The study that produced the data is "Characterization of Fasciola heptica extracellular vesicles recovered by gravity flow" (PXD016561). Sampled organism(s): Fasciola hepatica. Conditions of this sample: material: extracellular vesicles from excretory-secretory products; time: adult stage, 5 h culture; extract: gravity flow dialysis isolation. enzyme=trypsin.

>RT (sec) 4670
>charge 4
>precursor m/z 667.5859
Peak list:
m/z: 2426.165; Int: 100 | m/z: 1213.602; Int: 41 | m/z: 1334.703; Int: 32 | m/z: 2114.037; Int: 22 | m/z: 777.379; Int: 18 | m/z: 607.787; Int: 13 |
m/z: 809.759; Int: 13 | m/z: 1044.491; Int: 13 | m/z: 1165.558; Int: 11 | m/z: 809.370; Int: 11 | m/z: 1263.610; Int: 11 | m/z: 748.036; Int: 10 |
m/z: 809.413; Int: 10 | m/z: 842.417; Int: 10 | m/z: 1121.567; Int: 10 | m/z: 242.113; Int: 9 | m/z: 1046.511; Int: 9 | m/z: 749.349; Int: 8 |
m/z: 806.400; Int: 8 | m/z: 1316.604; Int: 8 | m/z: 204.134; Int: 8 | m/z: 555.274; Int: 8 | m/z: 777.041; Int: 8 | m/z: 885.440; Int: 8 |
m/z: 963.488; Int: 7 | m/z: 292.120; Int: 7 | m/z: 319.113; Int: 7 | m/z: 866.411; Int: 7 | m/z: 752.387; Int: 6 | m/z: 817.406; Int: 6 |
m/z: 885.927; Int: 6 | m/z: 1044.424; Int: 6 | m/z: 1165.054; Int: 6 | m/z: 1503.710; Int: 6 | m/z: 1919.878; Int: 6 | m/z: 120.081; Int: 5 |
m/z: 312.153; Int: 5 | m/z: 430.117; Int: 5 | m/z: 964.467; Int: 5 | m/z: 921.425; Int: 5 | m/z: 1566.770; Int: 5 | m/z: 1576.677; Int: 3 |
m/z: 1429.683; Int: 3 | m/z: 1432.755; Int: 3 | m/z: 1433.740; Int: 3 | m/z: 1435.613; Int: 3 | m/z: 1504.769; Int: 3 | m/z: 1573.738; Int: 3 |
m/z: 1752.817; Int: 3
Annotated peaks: {"2426.17": "y24", "1213.60": "y24 2+", "2114.04": "y20", "777.38": "y23 3+ isotope", "1165.56": "y23 2+ isotope", "748.04": "y22 3+", "809.41": "y24 3+", "842.42": "y25 3+", "1121.57": "y22 2+", "242.11": "int. PSG", "806.40": "y8", "204.13": "y2", "777.04": "y23 3+", "885.44": "y16 2+", "963.49": "y18 2+", "752.39": "y14 2+", "1165.05": "y23 2+", "921.43": "y9", "1752.82": "y16-NH3"}
Plausible peptides:
#1 AAVPSGASTGVHEALELRDGPPGYMGK, 90%
PTMs: none; Elemental formula: C115H183N33O38S; Calculated mass: 2666.3122 Da; Share of listed intensity explained: 57%; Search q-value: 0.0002; Protein: Enolase (ENO, Q27655); Location: 33-59; Species: Fasciola hepatica; Precursor neutral mass: 2666.314 Da; Residues whose order the peaks leave open: G6-A7, S8-T9, G10-V11, H12-E13, A14-R18, G20-M25, G26-K27